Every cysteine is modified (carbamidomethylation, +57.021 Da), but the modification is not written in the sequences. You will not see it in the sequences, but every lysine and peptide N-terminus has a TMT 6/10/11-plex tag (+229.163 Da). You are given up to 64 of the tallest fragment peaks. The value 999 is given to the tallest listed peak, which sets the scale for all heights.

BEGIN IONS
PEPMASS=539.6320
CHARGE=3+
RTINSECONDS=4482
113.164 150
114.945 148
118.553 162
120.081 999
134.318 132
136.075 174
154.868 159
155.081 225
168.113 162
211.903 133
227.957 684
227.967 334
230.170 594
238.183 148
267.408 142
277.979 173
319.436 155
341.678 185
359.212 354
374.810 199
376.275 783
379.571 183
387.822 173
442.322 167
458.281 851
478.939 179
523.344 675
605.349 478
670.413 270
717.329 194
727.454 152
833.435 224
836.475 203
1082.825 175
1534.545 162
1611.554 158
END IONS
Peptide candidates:
  EVFNNNFFK (confidence 0.99)
Modifications: only the fixed ones | Formula: C71[13C]8H115N15[15N]2O19 | Theoretical neutral mass: 1615.8764 Da | Mass error: -1.4 ppm | Backbone bonds with an ion: 7 of 8 | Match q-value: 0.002 | Precursor neutral mass: 1615.874 Da | Stretches of unproven order: none
What each peak is:
ion	m/z
imm F	120.08
whole tag	230.17
b1	359.21
y1	376.28
b2	458.28
y2	523.34
b3	605.35
y3	670.41
b5	833.44

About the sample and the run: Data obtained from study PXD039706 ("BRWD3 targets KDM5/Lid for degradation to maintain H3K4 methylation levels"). The analysed material came from Drosophila melanogaster. Experimental condition: material: embryos; time: 18-24 h after egg laying; extract: anti-HA immunoprecipitation; mixed conditions: BRWD3-HA IP and Oregon-R control IP, 3 replicates each. For digestion, trypsin was used. Acquired on Orbitrap Fusion with HCD.